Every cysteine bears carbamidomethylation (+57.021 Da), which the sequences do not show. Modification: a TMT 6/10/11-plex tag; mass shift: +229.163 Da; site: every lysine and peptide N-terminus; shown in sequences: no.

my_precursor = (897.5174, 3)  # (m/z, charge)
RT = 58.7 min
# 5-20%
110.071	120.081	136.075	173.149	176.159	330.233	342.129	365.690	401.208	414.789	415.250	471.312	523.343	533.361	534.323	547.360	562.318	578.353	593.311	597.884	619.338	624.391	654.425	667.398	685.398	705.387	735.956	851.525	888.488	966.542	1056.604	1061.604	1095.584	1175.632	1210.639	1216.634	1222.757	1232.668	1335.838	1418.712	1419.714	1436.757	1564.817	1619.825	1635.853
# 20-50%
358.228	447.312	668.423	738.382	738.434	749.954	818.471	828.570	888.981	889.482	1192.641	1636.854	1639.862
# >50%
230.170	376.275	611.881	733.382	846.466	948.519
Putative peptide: QLKPPAELYPEDINTFK
Reliability: confident
Elemental formula: C117[13C]12H203N24[15N]3O34
Monoisotopic mass: 2689.5299 Da
Mass error: +0.2 ppm
Explained intensity: 43%
Bonds covered: 14 of 16
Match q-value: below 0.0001
Precursor neutral mass: 2689.530 Da
Residues the ladder does not order: P4-A6
Interpreted peaks: 376.275 y1; 523.343 y2; 624.391 y3; 738.434 y4; 851.525 y5; 966.542 y6; 1095.584 y7; 1192.641 y8; 358.228 b1; 471.312 b2; 828.570 b3; 414.789 b3++; 547.360 b6++; 1222.757 b7; 611.881 b7++; 1335.838 b8; 668.423 b8++; 749.954 b9++; 330.233 a1; 342.129 internal PED; 120.081 imm. F; 136.075 imm. Y; 230.170 whole tag

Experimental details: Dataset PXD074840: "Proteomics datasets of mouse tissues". The sample comes from Mus musculus. Experimental condition: strain: C57BL/6N; sex: male and female mixed in TMT set. The enzyme used for digestion was trypsin. Fragmentation by HCD; spectra measured on Orbitrap Exploris 240.